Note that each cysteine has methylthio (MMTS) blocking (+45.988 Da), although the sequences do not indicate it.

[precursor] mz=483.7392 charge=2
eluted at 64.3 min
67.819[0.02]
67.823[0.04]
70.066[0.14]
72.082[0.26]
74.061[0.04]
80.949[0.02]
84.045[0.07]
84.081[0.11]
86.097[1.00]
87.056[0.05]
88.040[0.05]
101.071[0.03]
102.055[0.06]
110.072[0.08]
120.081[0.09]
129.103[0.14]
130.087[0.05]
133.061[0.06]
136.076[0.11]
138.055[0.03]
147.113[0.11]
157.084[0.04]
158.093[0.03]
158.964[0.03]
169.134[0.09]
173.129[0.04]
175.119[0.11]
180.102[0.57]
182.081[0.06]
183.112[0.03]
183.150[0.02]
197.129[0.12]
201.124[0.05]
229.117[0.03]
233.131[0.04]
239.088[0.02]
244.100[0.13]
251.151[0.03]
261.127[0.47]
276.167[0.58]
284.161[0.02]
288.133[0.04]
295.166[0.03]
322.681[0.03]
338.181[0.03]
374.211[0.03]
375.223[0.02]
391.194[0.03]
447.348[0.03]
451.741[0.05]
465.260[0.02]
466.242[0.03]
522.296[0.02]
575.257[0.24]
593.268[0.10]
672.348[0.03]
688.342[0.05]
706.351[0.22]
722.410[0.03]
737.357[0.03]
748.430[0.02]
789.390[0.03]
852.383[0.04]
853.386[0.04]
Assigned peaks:
imm. T: 74.06
imm. L/I: 86.10
imm. D: 88.04
y1-NH3: 158.09
y1: 175.12
b2-CH4SO: 197.13
a2: 233.13
b2: 261.13
y2: 276.17
y4-H2O(2+): 288.13
b3: 374.21
y3: 391.19
prec-CH4SO(2+): 451.74
y4-H2O: 575.26
y4: 593.27
y5-H2O: 688.34
y5: 706.35
y6-CH4SO: 789.39
y6: 853.39
Peptide matches:
- LM[Oxidation]IW[Oxidation]DTR 90%
Chemical formula: C42H67N11O13S
Calculated mass: 965.4641 Da
Precursor error: -0.2 ppm
Backbone bonds with an ion: 6 of 6
Neutral mass: 965.464 Da
Order not shown by the fragments: none

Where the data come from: Origin (species): Homo sapiens. The digestion used trypsin. Precursors were fragmented using HCD; instrument: Q Exactive.